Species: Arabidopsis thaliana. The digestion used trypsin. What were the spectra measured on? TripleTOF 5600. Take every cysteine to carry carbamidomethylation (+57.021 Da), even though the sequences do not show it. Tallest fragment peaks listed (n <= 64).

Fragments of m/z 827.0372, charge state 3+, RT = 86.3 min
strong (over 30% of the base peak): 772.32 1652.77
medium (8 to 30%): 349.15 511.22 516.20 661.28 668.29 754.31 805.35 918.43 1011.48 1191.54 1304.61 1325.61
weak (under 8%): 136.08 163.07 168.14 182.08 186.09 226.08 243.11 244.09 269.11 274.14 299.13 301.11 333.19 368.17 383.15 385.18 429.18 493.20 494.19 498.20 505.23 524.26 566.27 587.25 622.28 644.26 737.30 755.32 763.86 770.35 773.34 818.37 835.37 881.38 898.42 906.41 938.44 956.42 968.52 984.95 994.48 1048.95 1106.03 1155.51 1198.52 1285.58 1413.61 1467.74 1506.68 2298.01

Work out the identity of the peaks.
[(182.08, "y1"), (269.11, "y2"), (383.15, "y3"), (511.22, "y4"), (938.44, "y7"), (244.09, "b3"), (301.11, "b4"), (516.20, "b6"), (587.25, "b7"), (644.26, "b8"), (772.32, "b9"), (956.42, "b11"), (1198.52, "b13"), (1413.61, "b15"), (2298.01, "b22"), (493.20, "y4-H2O"), (494.19, "y4-NH3"), (1506.68, "y12-NH3"), (226.08, "b3-H2O"), (498.20, "b6-H2O"), (754.31, "b9-H2O"), (186.09, "internal GAG"), (299.13, "internal PSN"), (385.18, "internal QQQ"), (136.08, "immonium Y")]

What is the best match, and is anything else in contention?
DGAGSQAGQPSNQSQQQLWQNSY
Reliability: almost certain, 99%
Runners-up: nothing close

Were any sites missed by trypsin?
None.

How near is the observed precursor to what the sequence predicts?
Calculated m/z 827.0338 implies an error of +4.1 ppm.

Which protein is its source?
Uncharacterized protein F15D2.27 (F15D2.27, Q9C7R5), residues 836 to 858; the same sequence is also encoded elsewhere (other genes: 4).